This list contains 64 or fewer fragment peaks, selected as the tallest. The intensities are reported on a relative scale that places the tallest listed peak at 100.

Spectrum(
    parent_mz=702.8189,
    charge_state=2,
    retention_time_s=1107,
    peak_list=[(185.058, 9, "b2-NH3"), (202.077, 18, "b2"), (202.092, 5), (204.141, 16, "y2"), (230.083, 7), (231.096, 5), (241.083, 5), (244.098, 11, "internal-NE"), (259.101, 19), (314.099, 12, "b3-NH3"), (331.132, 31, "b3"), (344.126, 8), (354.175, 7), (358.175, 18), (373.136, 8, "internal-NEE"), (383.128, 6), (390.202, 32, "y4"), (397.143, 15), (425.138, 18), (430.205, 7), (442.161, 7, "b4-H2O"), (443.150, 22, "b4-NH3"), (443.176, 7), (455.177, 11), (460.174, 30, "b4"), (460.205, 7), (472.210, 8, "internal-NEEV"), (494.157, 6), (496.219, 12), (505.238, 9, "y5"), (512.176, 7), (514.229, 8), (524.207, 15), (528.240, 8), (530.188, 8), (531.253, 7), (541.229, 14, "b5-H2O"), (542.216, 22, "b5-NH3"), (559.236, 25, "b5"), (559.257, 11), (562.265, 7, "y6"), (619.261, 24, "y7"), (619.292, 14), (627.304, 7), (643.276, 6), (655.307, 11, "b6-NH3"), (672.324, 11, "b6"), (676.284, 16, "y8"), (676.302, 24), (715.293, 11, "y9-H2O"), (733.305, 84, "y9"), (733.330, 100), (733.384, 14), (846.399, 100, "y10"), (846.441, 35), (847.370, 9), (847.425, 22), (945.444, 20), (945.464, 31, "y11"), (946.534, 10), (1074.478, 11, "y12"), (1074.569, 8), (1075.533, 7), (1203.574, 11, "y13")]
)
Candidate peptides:
* SNEEVLGGGGDGEGK 99%
Mods: none
Error: +4.8 ppm
Matched intensity: 54%
Bonds covered: 11 of 14
Order not fixed by the main ion series: S1-N2, G12-E13, G14-K15

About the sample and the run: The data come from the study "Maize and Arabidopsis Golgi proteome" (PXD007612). The study's record names Arabidopsis thaliana and Zea mays. Enzyme used for proteolysis: trypsin. Data were collected on TripleTOF 5600.